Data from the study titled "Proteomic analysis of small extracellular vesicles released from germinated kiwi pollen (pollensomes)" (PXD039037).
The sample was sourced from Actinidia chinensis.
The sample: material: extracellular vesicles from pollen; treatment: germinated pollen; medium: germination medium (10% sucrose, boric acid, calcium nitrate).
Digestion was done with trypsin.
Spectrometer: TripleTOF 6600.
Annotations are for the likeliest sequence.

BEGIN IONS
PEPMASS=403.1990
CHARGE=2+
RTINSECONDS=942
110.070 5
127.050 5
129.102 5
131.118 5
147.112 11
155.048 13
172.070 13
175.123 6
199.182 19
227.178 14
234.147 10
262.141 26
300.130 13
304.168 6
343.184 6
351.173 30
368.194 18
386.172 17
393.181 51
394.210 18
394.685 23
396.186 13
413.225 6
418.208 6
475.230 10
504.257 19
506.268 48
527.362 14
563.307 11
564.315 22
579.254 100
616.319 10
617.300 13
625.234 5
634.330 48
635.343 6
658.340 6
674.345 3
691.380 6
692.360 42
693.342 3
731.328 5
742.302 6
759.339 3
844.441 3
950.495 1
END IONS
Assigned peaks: y1-H2O (129.10), y1 (147.11), b2-NH3 (155.05), b2 (172.07), y2 (262.14), b3 (300.13), y3 (393.18), precursor-NH3++ (394.69), b4-NH3 (396.19), y4 (506.27), y5-H2O (616.32), y5-NH3 (617.30), y5 (634.33), y6-NH3 (731.33)
Leading candidate: GNQLMDK
Estimated probability: 0.99
PTMs: none | Chemical formula: C32H56N10O12S | Monoisotopic mass: 804.3800 Da | Precursor mass error: +4.3 ppm | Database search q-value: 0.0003 | Protein: Stress-induced protein (CEY00_Acc05837, A0A2R6RKJ4) | Protein positions: 22-28 | Species: Actinidia chinensis | Precursor neutral mass: 804.383 Da